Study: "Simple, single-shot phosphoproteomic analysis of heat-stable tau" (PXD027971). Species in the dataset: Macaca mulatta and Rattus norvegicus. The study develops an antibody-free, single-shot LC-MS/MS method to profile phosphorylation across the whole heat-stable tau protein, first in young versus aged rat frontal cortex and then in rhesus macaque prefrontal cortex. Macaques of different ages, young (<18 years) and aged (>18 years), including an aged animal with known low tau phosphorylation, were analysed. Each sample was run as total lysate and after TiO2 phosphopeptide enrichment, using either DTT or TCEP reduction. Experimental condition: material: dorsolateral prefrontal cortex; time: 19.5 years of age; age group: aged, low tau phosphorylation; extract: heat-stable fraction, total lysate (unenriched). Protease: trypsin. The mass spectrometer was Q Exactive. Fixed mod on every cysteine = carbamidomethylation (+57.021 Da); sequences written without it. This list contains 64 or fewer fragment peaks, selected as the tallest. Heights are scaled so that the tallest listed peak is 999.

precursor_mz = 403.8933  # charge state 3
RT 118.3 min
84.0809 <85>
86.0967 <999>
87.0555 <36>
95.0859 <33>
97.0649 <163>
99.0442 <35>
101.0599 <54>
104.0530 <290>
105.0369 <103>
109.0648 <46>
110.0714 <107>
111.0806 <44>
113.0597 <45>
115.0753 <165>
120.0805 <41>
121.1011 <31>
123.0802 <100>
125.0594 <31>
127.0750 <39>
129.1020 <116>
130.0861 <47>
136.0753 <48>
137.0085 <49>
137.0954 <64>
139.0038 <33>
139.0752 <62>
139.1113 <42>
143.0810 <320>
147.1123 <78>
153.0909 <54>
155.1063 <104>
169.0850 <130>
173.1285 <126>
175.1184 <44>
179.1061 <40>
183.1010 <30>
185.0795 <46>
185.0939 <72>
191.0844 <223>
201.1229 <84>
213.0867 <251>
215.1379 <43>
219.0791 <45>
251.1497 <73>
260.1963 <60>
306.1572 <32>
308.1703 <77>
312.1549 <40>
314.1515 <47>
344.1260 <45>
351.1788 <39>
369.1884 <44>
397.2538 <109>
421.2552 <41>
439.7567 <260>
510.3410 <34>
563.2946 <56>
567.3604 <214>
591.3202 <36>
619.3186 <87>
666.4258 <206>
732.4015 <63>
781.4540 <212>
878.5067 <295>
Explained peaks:
86.0967 imm L/I
878.5067 y(8)
104.0530 imm M
439.7567 y(8)++
213.0867 int PD
191.0844 int SM-CO
567.3604 y(5)
781.4540 y(7)
666.4258 y(6)
173.1285 a(2)
129.1020 y(1)-H2O
397.2538 y(3)
110.0714 imm H
619.3186 int PDVGLH
84.0809 imm K-NH3
201.1229 b(2)
147.1123 y(1)
308.1703 int GLH
251.1497 int LH
260.1963 y(2)
314.1515 b(3)-H2O
130.0861 y(1)-NH3
219.0791 int SM
344.1260 int MPD
421.2552 int GLHL
312.1549 int PDV
510.3410 y(4)
Peptide: ISMPDVGLHLK
Confidence: 99%
Other possibilities: none in contention
Mods: none
Calculated monoisotopic mass: 1208.6587 Da
Matched intensity: 64%
Bonds covered: 9 of 10